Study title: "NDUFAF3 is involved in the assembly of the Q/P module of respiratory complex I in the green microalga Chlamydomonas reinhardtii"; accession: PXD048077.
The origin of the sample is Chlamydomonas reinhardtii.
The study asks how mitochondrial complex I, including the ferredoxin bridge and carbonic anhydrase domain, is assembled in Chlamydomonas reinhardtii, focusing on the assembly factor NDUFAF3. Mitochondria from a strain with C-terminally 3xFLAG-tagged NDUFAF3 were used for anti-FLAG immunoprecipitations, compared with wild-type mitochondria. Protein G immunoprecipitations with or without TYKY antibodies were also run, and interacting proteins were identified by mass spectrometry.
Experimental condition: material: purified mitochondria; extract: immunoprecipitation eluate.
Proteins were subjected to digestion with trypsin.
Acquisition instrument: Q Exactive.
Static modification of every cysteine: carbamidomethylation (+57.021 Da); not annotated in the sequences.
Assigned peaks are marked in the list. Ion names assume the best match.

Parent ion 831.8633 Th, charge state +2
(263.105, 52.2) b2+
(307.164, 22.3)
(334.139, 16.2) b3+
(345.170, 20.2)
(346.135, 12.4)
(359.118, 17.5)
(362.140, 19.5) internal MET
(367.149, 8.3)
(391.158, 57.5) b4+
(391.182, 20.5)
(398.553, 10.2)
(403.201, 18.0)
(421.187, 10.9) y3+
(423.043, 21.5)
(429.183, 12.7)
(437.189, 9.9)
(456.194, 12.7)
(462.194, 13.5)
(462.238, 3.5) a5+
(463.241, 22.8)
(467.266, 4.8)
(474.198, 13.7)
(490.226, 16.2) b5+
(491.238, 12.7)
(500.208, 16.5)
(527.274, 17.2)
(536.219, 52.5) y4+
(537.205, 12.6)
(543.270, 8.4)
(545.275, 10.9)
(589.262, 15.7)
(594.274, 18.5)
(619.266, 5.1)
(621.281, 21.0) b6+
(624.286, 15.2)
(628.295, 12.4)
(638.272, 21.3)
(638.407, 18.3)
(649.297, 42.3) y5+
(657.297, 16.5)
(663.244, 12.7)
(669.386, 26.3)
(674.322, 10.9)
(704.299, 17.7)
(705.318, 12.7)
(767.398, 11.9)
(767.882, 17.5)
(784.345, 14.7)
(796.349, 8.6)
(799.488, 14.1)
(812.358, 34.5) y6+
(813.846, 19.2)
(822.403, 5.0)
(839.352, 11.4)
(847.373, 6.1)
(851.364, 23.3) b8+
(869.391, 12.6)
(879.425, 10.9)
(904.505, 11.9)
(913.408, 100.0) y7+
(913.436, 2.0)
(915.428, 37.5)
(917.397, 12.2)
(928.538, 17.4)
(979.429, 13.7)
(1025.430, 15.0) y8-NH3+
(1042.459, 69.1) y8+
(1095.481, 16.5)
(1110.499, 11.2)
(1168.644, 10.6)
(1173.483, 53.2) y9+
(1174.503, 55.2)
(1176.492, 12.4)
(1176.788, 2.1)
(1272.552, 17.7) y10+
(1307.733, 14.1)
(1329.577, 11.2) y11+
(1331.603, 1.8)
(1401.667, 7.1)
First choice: FDAGVMETYLDDMR, very high
Modifications: none
Molecular formula: C71H107N17O25S2
Precursor mass error: +3.3 ppm
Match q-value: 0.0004
Species: Chlamydomonas reinhardtii
Precursor neutral mass: 1661.712 Da
Order not fixed by the main ion series: F1-D2, D12-R14